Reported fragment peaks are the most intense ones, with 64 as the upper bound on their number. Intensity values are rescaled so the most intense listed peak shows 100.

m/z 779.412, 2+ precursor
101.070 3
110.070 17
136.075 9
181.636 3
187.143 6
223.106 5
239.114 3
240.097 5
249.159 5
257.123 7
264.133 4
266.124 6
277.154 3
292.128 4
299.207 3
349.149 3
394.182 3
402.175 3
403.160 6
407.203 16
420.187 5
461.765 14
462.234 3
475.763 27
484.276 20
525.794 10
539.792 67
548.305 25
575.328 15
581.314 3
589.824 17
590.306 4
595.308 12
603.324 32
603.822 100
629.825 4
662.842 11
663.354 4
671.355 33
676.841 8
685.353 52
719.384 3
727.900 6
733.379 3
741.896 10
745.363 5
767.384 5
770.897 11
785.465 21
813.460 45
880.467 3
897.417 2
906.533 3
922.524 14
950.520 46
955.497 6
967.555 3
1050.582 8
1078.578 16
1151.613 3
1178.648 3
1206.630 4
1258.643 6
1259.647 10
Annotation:
| m/z | ion |
|---|---|
| 101.070 | imm Q |
| 110.070 | imm H |
| 136.075 | imm Y |
| 223.106 | a2 |
| 249.159 | internal YI-CO |
| 257.123 | internal QQ |
| 264.133 | internal QY-CO |
| 266.124 | internal HQ |
| 277.154 | internal YI |
| 292.128 | internal QY |
| 394.182 | internal HQQ |
| 407.203 | b3 |
| 420.187 | internal QQY |
| 462.234 | y4-H2O |
| 475.763 | b8^2 |
| 539.792 | b9^2 |
| 575.328 | a5 |
| 595.308 | b10-NH3^2 |
| 603.324 | b5 |
| 603.822 | b10^2 |
| 676.841 | b11-NH3^2 |
| 685.353 | b11^2 |
| 733.379 | b12-NH3^2 |
| 741.896 | b12^2 |
| 745.363 | y6 |
| 767.384 | internal PLHQQY |
| 770.897 | precursor-NH3^2 |
| 785.465 | a7 |
| 813.460 | b7 |
| 922.524 | a8 |
| 950.520 | b8 |
| 955.497 | y8 |
| 1050.582 | a9 |
| 1078.578 | b9 |
| 1151.613 | y10 |
| 1178.648 | a10 |
| 1206.630 | b10 |
Leading candidate: SYRPVPLHQQYIG - 0.99
Mods: none
Theoretical neutral mass: 1556.8100 Da
Cleavages seen: 8 of 12
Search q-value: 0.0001
Peptide ends: one end was not made by the enzyme

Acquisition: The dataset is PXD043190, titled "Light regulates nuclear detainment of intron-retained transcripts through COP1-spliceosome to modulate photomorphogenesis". Source organism: Arabidopsis thaliana. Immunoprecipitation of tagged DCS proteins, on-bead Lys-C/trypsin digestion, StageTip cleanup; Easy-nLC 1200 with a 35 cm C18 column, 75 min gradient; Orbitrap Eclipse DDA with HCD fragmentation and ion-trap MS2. Experimental condition: genotype: DCS3 overexpression (HA tag); treatment: immunoprecipitation bait DCS3 (HA tag). Proteins were proteolysed with trypsin. Fragmentation technique: HCD.